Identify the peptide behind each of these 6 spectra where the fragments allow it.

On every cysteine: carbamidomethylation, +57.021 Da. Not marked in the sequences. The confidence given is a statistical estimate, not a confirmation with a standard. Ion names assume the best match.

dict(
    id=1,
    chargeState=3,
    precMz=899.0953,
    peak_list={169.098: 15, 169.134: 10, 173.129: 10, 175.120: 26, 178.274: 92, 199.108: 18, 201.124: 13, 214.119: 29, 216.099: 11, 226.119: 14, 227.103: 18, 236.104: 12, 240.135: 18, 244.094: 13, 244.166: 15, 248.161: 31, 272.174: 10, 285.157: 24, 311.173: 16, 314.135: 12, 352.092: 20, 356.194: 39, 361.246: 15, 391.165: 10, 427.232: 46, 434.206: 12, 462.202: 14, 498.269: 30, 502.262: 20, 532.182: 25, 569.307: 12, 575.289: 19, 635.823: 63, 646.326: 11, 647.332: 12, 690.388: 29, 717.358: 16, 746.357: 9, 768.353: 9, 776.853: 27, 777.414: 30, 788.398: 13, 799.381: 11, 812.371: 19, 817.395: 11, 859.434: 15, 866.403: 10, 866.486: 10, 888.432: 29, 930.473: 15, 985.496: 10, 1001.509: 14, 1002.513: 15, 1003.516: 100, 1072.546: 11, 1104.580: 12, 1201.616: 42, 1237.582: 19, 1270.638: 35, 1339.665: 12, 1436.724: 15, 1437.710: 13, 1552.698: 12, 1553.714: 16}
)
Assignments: y2 at 248.161, y3 at 361.246, y6 at 690.388, y7 at 777.414, y9 at 1003.516, y9++ at 502.262, y11 at 1201.616, y14 at 1552.698, y14++ at 776.853, y15++ at 812.371, b3 at 214.119, b4 at 285.157, b5 at 356.194, b6 at 427.232, b7 at 498.269, b8 at 569.307, b10 at 817.395, b11 at 888.432, b12 at 1001.509, b13 at 1072.546, y9-H2O at 985.496, y12-H3PO4 at 1270.638, y12-H3PO4++ at 635.823, b10-H2O at 799.381, internal AP at 169.098, internal PT at 199.108, internal PE at 227.103, internal AAP at 240.135, internal PES at 314.135, internal PSS[Phospho] at 352.092, internal AATM[Oxidation] at 391.165, b12 M+1 at 1002.513, y14 M+1 at 1553.714
Shortlist:
1. AAAAAAAATM[Oxidation]ALAAPSS[Phospho]PTPESPTMLTK, very likely, 90%
2. AAAAAAAATM[Oxidation]ALAAPS[Phospho]SPTPESPTMLTK, long shot, 5%
Precursor neutral mass: 2694.264 Da | Order not fixed by the main ion series: T9-M10, P15-S17, P18-T19, P20-E21, P23-M25, T27-K28

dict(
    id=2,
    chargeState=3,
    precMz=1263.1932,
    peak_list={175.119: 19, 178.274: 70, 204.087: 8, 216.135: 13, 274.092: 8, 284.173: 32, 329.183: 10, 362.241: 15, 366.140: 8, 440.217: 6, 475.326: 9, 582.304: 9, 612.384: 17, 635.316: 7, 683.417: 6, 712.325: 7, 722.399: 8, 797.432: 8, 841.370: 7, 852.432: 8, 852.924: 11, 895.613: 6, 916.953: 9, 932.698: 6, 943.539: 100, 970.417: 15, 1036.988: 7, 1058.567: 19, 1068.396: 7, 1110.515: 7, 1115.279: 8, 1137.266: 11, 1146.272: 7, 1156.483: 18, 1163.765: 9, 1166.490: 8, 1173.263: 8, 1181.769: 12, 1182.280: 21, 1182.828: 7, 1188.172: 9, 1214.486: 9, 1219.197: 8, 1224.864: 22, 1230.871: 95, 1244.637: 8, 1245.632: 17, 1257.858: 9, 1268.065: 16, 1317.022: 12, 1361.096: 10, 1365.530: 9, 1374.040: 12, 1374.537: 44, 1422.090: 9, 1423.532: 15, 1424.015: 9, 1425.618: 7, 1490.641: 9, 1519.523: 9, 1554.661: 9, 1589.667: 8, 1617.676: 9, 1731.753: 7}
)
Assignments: none made
Shortlist: not identified
Precursor neutral mass: 3786.558 Da

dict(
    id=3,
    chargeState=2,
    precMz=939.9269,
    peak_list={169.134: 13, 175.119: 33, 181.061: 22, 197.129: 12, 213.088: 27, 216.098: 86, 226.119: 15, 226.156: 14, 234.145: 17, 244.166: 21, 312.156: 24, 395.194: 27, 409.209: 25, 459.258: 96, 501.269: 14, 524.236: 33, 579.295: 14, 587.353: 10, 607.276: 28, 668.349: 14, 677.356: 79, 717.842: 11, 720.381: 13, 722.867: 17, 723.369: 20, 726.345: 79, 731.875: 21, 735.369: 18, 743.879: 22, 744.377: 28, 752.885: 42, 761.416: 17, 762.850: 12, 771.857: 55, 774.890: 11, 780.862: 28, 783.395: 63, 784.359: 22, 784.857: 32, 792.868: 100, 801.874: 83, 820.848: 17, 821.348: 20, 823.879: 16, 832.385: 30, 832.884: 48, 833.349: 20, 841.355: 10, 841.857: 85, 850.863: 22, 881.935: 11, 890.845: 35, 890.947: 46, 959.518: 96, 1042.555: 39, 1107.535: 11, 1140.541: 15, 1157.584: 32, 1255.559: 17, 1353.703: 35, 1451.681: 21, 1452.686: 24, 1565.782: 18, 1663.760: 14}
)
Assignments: y2 at 234.145, y4 at 459.258, y5 at 587.353, y7 at 761.416, y9 at 959.518, y10 at 1140.541, y11 at 1255.559, y13 at 1451.681, y13++ at 726.345, y15 at 1663.760, y15++ at 832.385, b2 at 216.098, y10-H3PO4 at 1042.555, y11-H3PO4 at 1157.584, y11-H3PO4++ at 579.295, y13-H3PO4 at 1353.703, y13-H3PO4++ at 677.356, y15-H3PO4 at 1565.782, y15-H3PO4++ at 783.395, y15-NH3++ at 823.879, b6-NH3 at 607.276, parent-H3PO4++ at 890.947, internal PV-CO at 169.134, internal PV at 197.129, internal PD at 213.088, internal QP at 226.119, internal KP at 226.156, internal DPV at 312.156, internal PDPV at 409.209, internal PTSSK at 501.269, internal PDPVD at 524.236, y15++ M+1 at 832.884, y13 M+1 at 1452.686
Shortlist:
1. SQPDPVDT[Phospho]PTSSKPQSK, near certain, 99%
Precursor neutral mass: 1877.839 Da | Order not fixed by the main ion series: S1-Q2, P3-D4, P5-V6, P9-T10, P14-Q15, S16-K17

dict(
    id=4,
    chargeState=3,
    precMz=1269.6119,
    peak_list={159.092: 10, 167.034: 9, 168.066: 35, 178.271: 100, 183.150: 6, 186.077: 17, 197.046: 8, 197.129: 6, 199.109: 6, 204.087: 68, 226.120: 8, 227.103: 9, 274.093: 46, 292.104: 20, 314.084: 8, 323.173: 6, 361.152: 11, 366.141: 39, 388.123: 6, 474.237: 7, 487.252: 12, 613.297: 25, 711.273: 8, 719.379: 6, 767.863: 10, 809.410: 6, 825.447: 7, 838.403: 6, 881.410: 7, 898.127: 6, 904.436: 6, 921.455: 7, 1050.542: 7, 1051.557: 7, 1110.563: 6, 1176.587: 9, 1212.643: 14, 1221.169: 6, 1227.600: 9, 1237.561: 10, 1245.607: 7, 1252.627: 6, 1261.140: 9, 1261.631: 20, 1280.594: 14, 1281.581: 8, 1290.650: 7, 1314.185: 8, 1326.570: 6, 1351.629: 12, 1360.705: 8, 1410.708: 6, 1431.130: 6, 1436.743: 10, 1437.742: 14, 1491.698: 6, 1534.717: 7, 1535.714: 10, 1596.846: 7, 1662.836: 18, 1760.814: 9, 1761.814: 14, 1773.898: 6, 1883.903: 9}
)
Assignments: none made
Shortlist: no reliable match
Precursor neutral mass: 3805.814 Da

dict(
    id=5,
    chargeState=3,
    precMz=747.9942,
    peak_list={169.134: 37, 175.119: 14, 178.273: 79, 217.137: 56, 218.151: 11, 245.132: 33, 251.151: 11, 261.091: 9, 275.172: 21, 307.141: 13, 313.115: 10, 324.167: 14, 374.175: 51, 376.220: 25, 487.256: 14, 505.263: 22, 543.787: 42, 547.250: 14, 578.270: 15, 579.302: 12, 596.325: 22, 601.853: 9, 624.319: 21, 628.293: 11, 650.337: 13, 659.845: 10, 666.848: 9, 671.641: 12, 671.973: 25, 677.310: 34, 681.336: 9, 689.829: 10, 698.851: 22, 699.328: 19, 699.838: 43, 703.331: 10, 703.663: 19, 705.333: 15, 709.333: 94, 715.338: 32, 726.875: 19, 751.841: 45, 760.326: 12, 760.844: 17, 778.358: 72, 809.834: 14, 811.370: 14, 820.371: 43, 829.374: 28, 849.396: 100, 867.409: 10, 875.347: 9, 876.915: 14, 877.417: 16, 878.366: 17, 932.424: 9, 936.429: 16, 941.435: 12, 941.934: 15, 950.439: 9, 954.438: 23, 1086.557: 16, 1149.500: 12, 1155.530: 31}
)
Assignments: y2 at 218.151, y3 at 275.172, y4 at 376.220, y5 at 505.263, y7 at 677.310, y8 at 778.358, y9 at 849.396, y17++ at 809.834, y18++ at 878.366, b2 at 245.132, b3 at 374.175, b4 at 487.256, b5 at 624.319, b6 at 681.336, b8 at 867.409, b9 at 954.438, y17-H3PO4++ at 760.844, y18-H3PO4++ at 829.374, y20-H3PO4++ at 950.439, b9-H2O at 936.429, b17-H3PO4++ at 820.371, a2 at 217.137, a5 at 596.325, parent-H3PO4+++ at 715.338, internal LH at 251.151, internal ME at 261.091
Shortlist:
1. LMELHGEGSSS[Phospho]GKATGDETGAK, toss-up, 50%
2. LMELHGEGSS[Phospho]SGKATGDETGAK, toss-up, 40%
3. LMELHGEGS[Phospho]SSGKATGDETGAK, long shot, 10%
Precursor neutral mass: 2240.961 Da

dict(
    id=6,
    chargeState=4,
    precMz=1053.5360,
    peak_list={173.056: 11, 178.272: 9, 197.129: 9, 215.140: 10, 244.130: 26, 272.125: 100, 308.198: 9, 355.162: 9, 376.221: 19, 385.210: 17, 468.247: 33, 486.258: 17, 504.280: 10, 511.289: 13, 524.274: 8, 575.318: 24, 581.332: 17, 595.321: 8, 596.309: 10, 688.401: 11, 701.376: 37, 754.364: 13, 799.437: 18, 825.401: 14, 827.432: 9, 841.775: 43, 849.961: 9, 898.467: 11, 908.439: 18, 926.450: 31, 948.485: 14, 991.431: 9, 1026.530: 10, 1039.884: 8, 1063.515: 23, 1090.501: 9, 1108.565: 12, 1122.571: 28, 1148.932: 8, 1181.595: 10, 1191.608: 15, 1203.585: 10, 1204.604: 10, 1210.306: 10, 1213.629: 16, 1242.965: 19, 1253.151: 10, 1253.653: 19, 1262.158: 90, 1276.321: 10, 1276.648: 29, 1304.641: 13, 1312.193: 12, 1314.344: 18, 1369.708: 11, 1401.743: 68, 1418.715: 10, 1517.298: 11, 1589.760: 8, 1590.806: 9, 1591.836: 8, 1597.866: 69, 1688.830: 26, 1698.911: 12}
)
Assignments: y3 at 376.221, y4 at 504.280, y5 at 575.318, y6 at 688.401, y8 at 948.485, y9 at 1063.515, y10 at 1191.608, y10++ at 596.309, y12 at 1401.743, y12++ at 701.376, y14 at 1597.866, y14++ at 799.437, y15 at 1698.911, y15++ at 849.961, y20++ at 1108.565, y22++ at 1213.629, y23++ at 1262.158, y23+++ at 841.775, y28++ at 1517.298, y35+++ at 1276.321, b2 at 173.056, b3 at 272.125, b4 at 385.210, b5 at 486.258, b9 at 898.467, b15 at 1589.760, b16 at 1688.830, y23-H2O++ at 1253.151, y23-NH3++ at 1253.653, b5-H2O at 468.247, b6-H2O at 581.332, a3 at 244.130, internal VP at 197.129, internal LT at 215.140, internal PPL at 308.198, internal PAKDV at 511.289, internal PPLSE at 524.274, y35+++ M+1 at 1276.648
Shortlist:
1. DGVLTLANNVT[Phospho]PAKDVPPLSETEATPVPIKDMEIAQTQK, near certain, 99%
Precursor neutral mass: 4210.115 Da | Order not fixed by the main ion series: D1-G2, L6-N9, V10-T11, P12-D15, P18-L19, S20-A24, P26-V27, P28-I29, M32-E33, T37-K39

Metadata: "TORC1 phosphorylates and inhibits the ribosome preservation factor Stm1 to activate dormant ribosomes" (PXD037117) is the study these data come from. The study covers Saccharomyces cerevisiae and Homo sapiens. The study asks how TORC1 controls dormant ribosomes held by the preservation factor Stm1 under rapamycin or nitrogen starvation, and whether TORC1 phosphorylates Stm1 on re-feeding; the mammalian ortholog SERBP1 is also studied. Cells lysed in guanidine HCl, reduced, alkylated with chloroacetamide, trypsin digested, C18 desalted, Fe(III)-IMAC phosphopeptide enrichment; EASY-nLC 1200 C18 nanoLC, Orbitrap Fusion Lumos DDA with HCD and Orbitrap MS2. The instrument used was Orbitrap Fusion Lumos.